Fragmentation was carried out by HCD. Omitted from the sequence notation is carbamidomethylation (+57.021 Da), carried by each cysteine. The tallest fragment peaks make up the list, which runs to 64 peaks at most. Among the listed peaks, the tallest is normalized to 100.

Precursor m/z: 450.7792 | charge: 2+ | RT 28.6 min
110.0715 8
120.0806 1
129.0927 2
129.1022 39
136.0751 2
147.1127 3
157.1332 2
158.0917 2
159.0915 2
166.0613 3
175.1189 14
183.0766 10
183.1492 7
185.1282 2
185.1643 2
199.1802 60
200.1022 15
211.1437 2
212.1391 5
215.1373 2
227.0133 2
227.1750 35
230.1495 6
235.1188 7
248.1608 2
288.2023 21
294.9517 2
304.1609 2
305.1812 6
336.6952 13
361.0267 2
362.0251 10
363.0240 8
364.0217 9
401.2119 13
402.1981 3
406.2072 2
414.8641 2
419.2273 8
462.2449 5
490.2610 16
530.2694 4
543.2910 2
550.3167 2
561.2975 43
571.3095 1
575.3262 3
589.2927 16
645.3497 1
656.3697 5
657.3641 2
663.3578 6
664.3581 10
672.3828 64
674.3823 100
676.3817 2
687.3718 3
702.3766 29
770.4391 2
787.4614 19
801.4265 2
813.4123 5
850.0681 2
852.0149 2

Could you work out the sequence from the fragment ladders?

Taking the precursor at m/z 450.7792 with its charge of 2+, we get a neutral mass of 899.544 Da.

y ions in order from the C-terminus, measured from water plus a proton (19.018):
y1 147.1127: +128.0949 = K
y2 248.1608: +101.0481 = T
y3 305.1812: +57.0204 = G
y4 419.2273: +114.0461 = N
y5 490.2610: +71.0337 = A
y6 561.2975: +71.0365 = A
y7 674.3823: +113.0848 = L/I
y8 787.4614: +113.0791 = L/I
Step from the final y ion to the whole peptide (MH+): 113.09 = L/I

The match is ILIAANGTK (calculated mass 899.544 Da). The ladders do not distinguish L from I.

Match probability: 99%
Interpreted peaks:
mz,ion
129.1022,y1-H2O
147.1127,y1
157.1332,int(IA-CO)
185.1282,int(IA)
199.1802,a2
227.1750,b2
230.1495,y2-H2O
248.1608,y2
305.1812,y3
401.2119,y4-H2O
402.1981,y4-NH3
419.2273,y4
490.2610,y5
543.2910,y6-H2O
561.2975,y6
656.3697,y7-H2O
674.3823,y7
770.4391,y8-NH3
787.4614,y8